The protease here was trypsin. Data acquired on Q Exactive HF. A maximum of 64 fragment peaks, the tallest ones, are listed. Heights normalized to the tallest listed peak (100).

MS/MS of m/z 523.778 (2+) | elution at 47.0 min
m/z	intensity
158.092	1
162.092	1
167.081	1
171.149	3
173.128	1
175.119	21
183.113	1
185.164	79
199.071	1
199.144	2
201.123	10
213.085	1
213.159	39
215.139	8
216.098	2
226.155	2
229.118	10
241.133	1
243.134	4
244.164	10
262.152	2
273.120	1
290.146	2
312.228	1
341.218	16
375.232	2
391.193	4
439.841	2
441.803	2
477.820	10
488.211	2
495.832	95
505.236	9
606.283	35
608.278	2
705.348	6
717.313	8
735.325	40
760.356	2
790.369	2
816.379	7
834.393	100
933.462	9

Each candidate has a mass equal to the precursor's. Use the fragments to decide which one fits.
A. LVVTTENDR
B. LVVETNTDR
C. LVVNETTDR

B, that is, LVVETNTDR.

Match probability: 0.99
Assignments: y1 at 175.119, y2 at 290.146, y3 at 391.193, y4 at 505.236, y5 at 606.283, y6 at 735.325, y7 at 834.393, y8 at 933.462, b2 at 213.159, b3 at 312.228, y1-NH3 at 158.092, y2-NH3 at 273.120, y4-NH3 at 488.211, y6-H2O at 717.313, y7-H2O at 816.379, a2 at 185.164, internal VV-CO at 171.149, internal VV at 199.144, internal VE-CO at 201.123, internal TN at 216.098, internal VE at 229.118